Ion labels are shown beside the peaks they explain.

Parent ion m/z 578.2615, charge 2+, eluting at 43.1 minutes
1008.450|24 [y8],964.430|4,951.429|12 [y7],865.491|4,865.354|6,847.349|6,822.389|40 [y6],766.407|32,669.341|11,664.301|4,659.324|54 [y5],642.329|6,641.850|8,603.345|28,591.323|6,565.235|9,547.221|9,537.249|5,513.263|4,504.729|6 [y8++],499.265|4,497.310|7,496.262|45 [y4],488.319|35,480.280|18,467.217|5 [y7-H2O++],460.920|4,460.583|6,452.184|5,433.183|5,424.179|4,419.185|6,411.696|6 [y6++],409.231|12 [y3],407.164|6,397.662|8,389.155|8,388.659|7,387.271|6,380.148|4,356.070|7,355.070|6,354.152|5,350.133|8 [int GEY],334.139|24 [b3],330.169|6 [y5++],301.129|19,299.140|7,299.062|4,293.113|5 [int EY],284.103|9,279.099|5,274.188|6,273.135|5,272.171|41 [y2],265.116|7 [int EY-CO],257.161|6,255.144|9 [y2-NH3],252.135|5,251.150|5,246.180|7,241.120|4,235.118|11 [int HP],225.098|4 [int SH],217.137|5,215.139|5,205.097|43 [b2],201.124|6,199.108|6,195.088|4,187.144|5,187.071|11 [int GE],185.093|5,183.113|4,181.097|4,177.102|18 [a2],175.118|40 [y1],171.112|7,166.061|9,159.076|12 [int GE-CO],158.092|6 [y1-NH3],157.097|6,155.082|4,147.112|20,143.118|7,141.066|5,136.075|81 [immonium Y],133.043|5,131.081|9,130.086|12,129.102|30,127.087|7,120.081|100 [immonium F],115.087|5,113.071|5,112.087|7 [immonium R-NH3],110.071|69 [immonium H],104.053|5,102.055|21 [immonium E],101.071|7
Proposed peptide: FGEYYSHPR
Conf.: confident, 99%
Lower-ranked matches: -
Theoretical neutral mass: 1154.5145 Da
Mass error: -5.2 ppm
Share of listed intensity explained: 56%
Cleavages seen: 8 of 8
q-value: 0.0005
Termini: one end was not made by the enzyme
Residues the ladder does not order: none

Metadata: Digest: trypsin. Peptides were fragmented with HCD and the spectra were recorded on Q Exactive HF.